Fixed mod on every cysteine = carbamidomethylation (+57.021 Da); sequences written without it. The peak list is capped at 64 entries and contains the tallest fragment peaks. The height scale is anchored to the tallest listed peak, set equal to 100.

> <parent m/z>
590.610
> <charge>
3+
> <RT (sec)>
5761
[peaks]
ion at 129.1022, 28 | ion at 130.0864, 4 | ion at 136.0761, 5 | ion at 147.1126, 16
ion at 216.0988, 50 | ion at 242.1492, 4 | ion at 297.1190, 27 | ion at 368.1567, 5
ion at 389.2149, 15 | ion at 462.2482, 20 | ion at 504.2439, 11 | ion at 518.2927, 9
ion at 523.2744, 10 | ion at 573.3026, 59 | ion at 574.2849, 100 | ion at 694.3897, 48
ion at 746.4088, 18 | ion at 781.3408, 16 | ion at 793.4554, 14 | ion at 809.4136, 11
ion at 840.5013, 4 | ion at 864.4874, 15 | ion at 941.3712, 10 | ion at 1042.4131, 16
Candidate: TNIGAGTITCNYDGANK (prob. 90%)
Mods: only the fixed ones; Elemental formula: C72H116N22O28S; Intensity explained: 34%; Backbone bonds with an ion: 7 of 16; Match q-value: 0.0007; Organism: Pseudomonas putida; Observed mass: 1768.808 Da; Order not shown by the fragments: T1-N2, I3-I8, N11-Y12, G14-N16
Fragment ions: 147.11 -> y1, 389.21 -> y4, 504.24 -> y5, 781.34 -> y7, 941.37 -> y8, 1042.41 -> y9, 216.10 -> b2, 129.10 -> y1-18, 130.09 -> y1-17, 242.15 -> int. IGA, 136.08 -> immonium Y

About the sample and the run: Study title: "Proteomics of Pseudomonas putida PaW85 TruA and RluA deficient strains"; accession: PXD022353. The sample under study is from Pseudomonas putida KT2440. Experimental condition: strain: PaW85 (KT2440 isogenic); material: whole cells; genotype: wild type; medium: M9 glucose + casamino acids; time: mid-log phase. The sample was digested using trypsin. Mass spectrometer: LTQ Orbitrap XL.